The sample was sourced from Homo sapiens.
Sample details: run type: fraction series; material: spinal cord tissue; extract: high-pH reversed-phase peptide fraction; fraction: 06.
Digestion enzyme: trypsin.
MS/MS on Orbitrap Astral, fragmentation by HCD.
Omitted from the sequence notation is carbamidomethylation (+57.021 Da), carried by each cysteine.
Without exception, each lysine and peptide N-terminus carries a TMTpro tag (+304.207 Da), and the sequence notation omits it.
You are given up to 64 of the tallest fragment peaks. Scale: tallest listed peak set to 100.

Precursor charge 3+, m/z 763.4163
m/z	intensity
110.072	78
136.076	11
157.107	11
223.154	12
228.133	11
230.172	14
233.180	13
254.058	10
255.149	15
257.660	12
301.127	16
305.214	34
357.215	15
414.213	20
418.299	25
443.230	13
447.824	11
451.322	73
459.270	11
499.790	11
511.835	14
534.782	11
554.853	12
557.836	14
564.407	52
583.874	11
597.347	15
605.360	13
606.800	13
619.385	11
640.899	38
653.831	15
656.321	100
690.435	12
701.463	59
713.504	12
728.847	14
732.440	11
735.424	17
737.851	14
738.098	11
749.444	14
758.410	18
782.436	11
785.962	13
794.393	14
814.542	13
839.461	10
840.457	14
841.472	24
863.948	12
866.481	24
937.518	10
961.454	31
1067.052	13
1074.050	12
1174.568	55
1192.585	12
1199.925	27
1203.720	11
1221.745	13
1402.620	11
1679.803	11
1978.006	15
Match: INSYGYGDHYIHIK
Reliability: 99%
Lower-ranked matches: none in contention
Modified residues: only the fixed ones; Calculated mass: 2287.2246 Da; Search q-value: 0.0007; Protein: DnaJ homolog subfamily A member 3, mitochondrial (DNAJA3, Q96EY1); Residues: 396-409; Order not fixed by the main ion series: N2-S3, Y6-D8
Fragment annotation:
110.072	78	immonium H
136.076	11	immonium Y
157.107	11	?
223.154	12	?
228.133	11	?
230.172	14	?
233.180	13	?
254.058	10	?
255.149	15	?
257.660	12	?
301.127	16	?
305.214	34	whole tag
357.215	15	?
414.213	20	internal-HYI
418.299	25	b1
443.230	13	?
447.824	11	?
451.322	73	y1
459.270	11	?
499.790	11	?
511.835	14	?
534.782	11	?
554.853	12	?
557.836	14	y6^2
564.407	52	y2
583.874	11	?
597.347	15	?
605.360	13	?
606.800	13	?
619.385	11	b3
640.899	38	?
653.831	15	?
656.321	100	b9^2
690.435	12	?
701.463	59	y3
713.504	12	?
728.847	14	b10-H2O^2
732.440	11	?
735.424	17	?
737.851	14	b10^2
738.098	11	?
749.444	14	?
758.410	18	?
782.436	11	b4
785.962	13	?
794.393	14	b11^2
814.542	13	y4
839.461	10	b5
840.457	14	?
841.472	24	?
863.948	12	?
866.481	24	?
937.518	10	?
961.454	31	?
1067.052	13	?
1074.050	12	?
1174.568	55	b8
1192.585	12	?
1199.925	27	?
1203.720	11	?
1221.745	13	?
1402.620	11	?
1679.803	11	?
1978.006	15	?